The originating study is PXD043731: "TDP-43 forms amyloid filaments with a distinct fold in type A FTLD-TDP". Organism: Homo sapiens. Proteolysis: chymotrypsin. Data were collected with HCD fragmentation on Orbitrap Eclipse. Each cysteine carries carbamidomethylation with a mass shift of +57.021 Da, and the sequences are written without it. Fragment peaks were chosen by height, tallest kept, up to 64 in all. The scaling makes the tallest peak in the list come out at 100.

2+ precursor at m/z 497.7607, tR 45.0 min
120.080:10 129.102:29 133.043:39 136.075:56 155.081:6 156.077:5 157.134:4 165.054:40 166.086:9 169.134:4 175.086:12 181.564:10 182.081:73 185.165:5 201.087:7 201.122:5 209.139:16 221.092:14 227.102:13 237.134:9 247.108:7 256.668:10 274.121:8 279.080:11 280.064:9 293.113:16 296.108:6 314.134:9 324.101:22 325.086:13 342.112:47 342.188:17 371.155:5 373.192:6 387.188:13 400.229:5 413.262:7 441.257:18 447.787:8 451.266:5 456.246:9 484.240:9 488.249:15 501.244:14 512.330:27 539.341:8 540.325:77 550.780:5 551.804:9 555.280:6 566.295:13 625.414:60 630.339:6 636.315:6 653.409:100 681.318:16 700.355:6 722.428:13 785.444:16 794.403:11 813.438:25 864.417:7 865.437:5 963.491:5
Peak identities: 133.043: immonium C(cam), 136.075: immonium Y, 182.081: y1, 324.101: y2-H2O, 342.112: y2, 342.188: b3, 373.192: internal VIC, 413.262: a4, 441.257: b4, 512.330: a5, 540.325: b5, 625.414: a6, 653.409: b6, 785.444: a7, 813.438: b7
Peptide: ANRVVICY (very strong, 99%)
Theoretical neutral mass: 993.5066 Da
Cleavages seen: 5 of 7
Cleavage: one end was not made by the enzyme
Order not fixed by the main ion series: A1-R3